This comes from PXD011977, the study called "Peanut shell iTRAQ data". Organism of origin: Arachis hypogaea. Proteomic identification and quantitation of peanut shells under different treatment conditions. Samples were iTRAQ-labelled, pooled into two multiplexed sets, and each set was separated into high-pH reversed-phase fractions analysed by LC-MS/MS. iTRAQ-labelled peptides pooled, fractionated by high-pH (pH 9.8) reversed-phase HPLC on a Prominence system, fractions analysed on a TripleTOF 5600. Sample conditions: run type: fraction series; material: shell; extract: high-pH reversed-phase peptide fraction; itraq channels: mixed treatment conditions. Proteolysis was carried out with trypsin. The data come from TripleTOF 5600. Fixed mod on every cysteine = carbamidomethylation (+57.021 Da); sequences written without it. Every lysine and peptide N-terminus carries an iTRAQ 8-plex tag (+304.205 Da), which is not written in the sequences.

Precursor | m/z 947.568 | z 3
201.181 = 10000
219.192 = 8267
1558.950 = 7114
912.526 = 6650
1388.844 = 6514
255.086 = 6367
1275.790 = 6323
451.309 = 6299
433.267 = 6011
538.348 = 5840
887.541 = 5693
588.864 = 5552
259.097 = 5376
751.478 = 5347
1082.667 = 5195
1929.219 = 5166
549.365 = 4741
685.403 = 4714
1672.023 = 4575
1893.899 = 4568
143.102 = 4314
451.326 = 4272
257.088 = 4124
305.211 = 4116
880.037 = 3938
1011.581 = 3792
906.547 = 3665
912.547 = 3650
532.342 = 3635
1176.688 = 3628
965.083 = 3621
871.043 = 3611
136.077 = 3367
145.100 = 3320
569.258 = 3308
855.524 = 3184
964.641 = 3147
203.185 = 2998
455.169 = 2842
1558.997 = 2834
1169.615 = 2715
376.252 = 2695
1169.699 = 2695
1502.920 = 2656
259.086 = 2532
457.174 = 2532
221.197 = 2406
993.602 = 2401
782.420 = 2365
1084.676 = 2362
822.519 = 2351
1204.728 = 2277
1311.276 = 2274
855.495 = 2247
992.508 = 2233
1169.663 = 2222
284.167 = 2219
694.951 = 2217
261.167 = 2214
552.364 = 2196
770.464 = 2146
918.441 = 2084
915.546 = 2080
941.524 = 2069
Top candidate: QVKPDVLLGLSAVGGLFSK
P(correct): 99%
Formula: C110[13C]21H222N31[15N]3O34
Calculated monoisotopic mass: 2839.7303 Da
Backbone bonds with an ion: 14 of 18
Observed mass: 2839.682 Da
Matched peaks: {"b7": 1388.84, "b6": 1275.79, "b1": 433.27, "y2": 538.35, "b5++": 588.86, "b8++": 751.48, "y8": 1082.67, "b13": 1929.22, "y1": 451.33, "whole tag": 305.21, "b11++": 880.04, "b12-H2O++": 906.55, "y6": 912.55, "b2": 532.34, "b11-H2O++": 871.04, "y5": 855.52, "b3": 964.64, "b9": 1559.00, "y9": 1169.70, "b14++": 993.60, "y18++": 1204.73, "b7++": 694.95, "y2-NH3++": 261.17}